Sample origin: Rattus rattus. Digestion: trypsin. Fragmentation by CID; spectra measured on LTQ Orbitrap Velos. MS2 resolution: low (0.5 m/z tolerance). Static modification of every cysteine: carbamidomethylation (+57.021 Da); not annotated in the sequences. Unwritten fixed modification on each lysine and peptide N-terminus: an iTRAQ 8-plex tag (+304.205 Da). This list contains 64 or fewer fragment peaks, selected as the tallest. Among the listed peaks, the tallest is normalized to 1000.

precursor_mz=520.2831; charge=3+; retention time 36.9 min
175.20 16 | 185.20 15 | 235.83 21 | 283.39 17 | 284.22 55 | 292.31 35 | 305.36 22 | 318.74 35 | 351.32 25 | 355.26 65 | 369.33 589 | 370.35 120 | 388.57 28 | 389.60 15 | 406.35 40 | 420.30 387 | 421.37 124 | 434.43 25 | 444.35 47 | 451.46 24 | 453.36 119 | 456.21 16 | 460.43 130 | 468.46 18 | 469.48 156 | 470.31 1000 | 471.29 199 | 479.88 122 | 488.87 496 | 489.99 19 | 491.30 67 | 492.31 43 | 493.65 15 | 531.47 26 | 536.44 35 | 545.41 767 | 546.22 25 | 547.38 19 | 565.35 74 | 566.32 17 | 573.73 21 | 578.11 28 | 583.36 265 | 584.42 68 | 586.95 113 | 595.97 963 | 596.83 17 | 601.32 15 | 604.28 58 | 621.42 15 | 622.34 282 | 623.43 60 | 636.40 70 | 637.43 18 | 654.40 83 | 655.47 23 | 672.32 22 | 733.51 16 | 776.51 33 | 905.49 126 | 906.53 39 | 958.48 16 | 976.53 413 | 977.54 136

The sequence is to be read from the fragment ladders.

Precursor: m/z 520.2831; charge: 3+; neutral mass: 1557.827 Da.

The y series goes from the C-terminus, and its starting value is water plus a proton (19.018):
y1 175.20: +156.18 = R
y3 369.33: +194.13 = a gap that fits G + H, or P + P (order open)
y4 470.31: +100.98 = T
y5 583.36: +113.05 = L/I
y6 654.40: +71.04 = A
From the last y ion up to MH+: 904.43 = unidentified residues

With a proton (1.007) as the starting point, the b ladder from the N-terminus reads:
b1 406.35: +405.34 = T with the terminal +304.21
b3 622.34: +215.99 = a gap that fits D + T, or E + S (order open)
b5 776.51: +154.17 = a gap that fits G + P (order open)
b6 905.49: +128.98 = E
b7 976.53: +71.04 = A

Combined: T[215.99 Da][154.17 Da]EALT[194.13 Da]R. These steps give only the mass of each gap. I and L are not distinguished.

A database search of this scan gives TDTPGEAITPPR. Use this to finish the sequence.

Gap 215.99 -> DT (216.075)
Gap 154.17 -> PG (154.074)
Gap 194.13 -> PP (194.106)
Peptide mass: 1557.831 Da (calculated).

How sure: 99%
Peak labels: y1 (175.20), y3 (369.33), y4 (470.31), y4++ (235.83), y5 (583.36), y5++ (292.31), y6 (654.40), y9++ (469.48), b1 (406.35), b3 (622.34), b5 (776.51), b6 (905.49), b7 (976.53), b7++ (488.87), b8++ (545.41), b9++ (595.97), y5-H2O (565.35), y6-H2O++ (318.74), y9-H2O++ (460.43), b3-H2O (604.28), b6-H2O++ (444.35), b7-H2O++ (479.88), b8-H2O++ (536.44), b9-H2O++ (586.95), b6++ or y4-NH3 (453.36), y3 M+1 (370.35), y4 M+1 (471.29), y5-H2O M+1 (566.32), y5 M+1 (584.42), b3 M+1 (623.43), y6 M+1 (655.47), b6 M+1 (906.53), b7 M+1 (977.54)